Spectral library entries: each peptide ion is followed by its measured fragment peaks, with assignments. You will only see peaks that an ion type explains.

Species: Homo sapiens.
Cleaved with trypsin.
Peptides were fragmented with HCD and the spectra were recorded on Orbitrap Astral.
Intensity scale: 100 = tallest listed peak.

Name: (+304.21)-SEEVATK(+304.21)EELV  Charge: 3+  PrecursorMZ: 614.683
{118.085, 9} y_1
{231.169, 11} y_2
{305.214, 22} cleaved tag
{392.247, 5} b_1
{516.346, 5} internal TK(+304.21)-H2O
{521.285, 22} b_2
{534.356, 5} internal TK(+304.21)
{562.352, 12} internal K(+304.21)E
{587.380, 5} internal ATK(+304.21)-H2O
{605.392, 4} internal ATK(+304.21)
{650.328, 100} b_3
{663.395, 8} internal TK(+304.21)E
{668.388, 7} b_7-H2O++
{677.398, 15} b_7++
{691.393, 5} internal K(+304.21)EE
{721.403, 8} a_4
{734.434, 3} internal ATK(+304.21)E
{741.918, 23} b_8++
{749.399, 29} b_4
{792.444, 23} a_5
{797.431, 4} b_9-H2O++
{806.438, 22} b_9++
{820.437, 8} b_5
Estimated confidence: near certain